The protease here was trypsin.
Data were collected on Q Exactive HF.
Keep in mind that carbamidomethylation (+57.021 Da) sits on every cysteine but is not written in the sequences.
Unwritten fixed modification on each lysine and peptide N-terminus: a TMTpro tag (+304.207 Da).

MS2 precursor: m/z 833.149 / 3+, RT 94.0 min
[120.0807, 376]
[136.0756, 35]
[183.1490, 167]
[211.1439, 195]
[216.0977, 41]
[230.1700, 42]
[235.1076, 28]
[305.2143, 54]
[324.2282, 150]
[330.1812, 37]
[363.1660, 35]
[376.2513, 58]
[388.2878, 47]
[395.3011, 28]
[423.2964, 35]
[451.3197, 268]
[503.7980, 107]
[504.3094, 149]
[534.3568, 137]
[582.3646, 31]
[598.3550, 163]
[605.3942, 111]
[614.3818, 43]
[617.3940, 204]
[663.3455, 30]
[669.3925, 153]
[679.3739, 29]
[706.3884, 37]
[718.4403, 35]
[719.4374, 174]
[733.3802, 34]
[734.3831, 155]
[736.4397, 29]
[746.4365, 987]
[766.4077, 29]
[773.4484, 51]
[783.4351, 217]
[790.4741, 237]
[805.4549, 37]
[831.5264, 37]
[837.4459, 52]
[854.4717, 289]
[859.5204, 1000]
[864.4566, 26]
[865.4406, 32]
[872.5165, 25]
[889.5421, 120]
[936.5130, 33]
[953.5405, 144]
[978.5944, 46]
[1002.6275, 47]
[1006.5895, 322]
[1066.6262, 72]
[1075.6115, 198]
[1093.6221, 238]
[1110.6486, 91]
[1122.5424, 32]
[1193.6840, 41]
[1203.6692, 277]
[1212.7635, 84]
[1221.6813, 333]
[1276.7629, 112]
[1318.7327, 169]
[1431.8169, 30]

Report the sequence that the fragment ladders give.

The 3+ precursor ion, m/z 833.149, has neutral mass 2496.425 Da.

y series, C-terminal end first, starting from the mass of water plus a proton (19.018):
y1 451.3197: +432.3019 = K(+304.21)
y2 598.3550: +147.0353 = M(+15.99)
y3 669.3925: +71.0375 = A
y4 783.4351: +114.0426 = N
y5 854.4717: +71.0366 = A
y6 953.5405: +99.0688 = V
y7 1066.6262: +113.0857 = L/I
y9 1276.7629: +210.1367 = a gap, perhaps L/I + P
Intact peptide (MH+) less the final y ion: 1220.67 = an unread stretch

b ladder, starting at 1.007 for a proton, read from the N-terminus:
b1 376.2513: +375.2440 = A with the terminal +304.21
b2 504.3094: +128.0581 = Q
b3 617.3940: +113.0846 = L/I
b4 746.4365: +129.0425 = E
b5 859.5204: +113.0839 = L/I
b6 1006.5895: +147.0691 = F
b7 1093.6221: +87.0326 = S
b8 1221.6813: +128.0592 = Q
b9 1318.7327: +97.0514 = P
b10 1431.8169: +113.0842 = L/I

Answer: the peptide is AQLELFSQPLLVANAM[Oxidation]K, with calculated mass 2496.427 Da. Note that the steps do not separate L from I.

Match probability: 0.99
Peaks accounted for: {"120.0807": "immonium F", "183.1490": "internal PL-CO", "211.1439": "internal PL", "216.0977": "internal SQ", "235.1076": "internal FS", "305.2143": "intact tag", "324.2282": "internal PLL", "363.1660": "internal FSQ", "376.2513": "b1", "423.2964": "internal PLLV", "451.3197": "y1", "504.3094": "b2", "534.3568": "y2-CH4SO", "598.3550": "y2", "605.3942": "y3-CH4SO", "617.3940": "b3", "669.3925": "y3", "718.4403": "a4", "719.4374": "y4-CH4SO", "746.4365": "b4", "766.4077": "y4-NH3", "783.4351": "y4", "790.4741": "y5-CH4SO", "831.5264": "a5", "837.4459": "y5-NH3", "854.4717": "y5", "859.5204": "b5", "889.5421": "y6-CH4SO", "936.5130": "y6-NH3", "953.5405": "y6", "978.5944": "a6", "1002.6275": "y7-CH4SO", "1006.5895": "b6", "1066.6262": "y7", "1075.6115": "b7-H2O", "1093.6221": "b7", "1193.6840": "a8", "1203.6692": "b8-H2O", "1212.7635": "y9-CH4SO", "1221.6813": "b8", "1276.7629": "y9", "1318.7327": "b9", "1431.8169": "b10"}